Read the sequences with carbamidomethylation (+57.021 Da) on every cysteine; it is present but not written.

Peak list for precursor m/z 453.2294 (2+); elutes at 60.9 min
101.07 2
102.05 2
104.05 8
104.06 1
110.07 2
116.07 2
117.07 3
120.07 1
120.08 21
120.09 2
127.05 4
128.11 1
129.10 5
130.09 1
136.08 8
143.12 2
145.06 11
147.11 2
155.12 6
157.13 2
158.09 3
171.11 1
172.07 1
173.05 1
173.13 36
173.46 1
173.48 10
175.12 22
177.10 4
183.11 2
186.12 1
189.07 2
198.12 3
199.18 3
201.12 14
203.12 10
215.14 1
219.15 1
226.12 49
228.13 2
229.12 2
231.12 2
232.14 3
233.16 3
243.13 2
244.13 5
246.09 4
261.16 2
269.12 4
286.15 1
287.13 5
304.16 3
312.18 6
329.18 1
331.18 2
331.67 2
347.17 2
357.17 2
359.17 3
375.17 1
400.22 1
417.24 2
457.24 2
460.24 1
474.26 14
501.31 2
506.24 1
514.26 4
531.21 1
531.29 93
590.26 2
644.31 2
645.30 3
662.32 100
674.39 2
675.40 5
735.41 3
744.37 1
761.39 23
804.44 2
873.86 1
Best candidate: [Carbamyl]-TVMGGLER
Posterior probability: 90%
Modified residues: carbamylation on the N-terminus
Chemical formula: C36H64N12O13S
Error: +0.7 ppm
Share of listed intensity explained: 68%
Backbone bonds with an ion: 7 of 7
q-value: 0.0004
Precursor neutral mass: 904.444 Da
Ion assignments: 102.05 Imm-E, 104.05 Imm-M, 117.07 a1, 143.12 internal GL-CO, 145.06 b1, 158.09 y1-NH3, 171.11 internal GL, 175.12 y1, 189.07 internal MG, 203.12 internal VM-CO, 215.14 internal LE-CO, 226.12 b2-H2O, 228.13 internal GGL, 231.12 internal VM, 243.13 internal LE, 244.13 b2, 246.09 internal MGG, 286.15 y2-H2O, 287.13 y2-NH3, 304.16 y2, 331.67 y6^2, 357.17 internal GGLE, 359.17 internal MGGL, 375.17 b3, 400.22 y3-NH3, 417.24 y3, 457.24 y4-NH3, 474.26 y4, 514.26 y5-NH3, 531.29 y5, 644.31 y6-H2O, 645.30 y6-NH3, 662.32 y6, 744.37 y7-NH3, 761.39 y7

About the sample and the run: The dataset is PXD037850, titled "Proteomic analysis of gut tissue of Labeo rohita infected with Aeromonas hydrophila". The sample comes from Labeo rohita. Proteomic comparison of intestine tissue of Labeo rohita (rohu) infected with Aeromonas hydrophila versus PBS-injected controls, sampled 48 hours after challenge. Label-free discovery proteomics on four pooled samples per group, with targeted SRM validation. Sample details: material: intestine tissue; treatment: vehicle (PBS injection); time: 48 hours post infection. For digestion, trypsin was used. Which instrument and fragmentation? Orbitrap Fusion and HCD.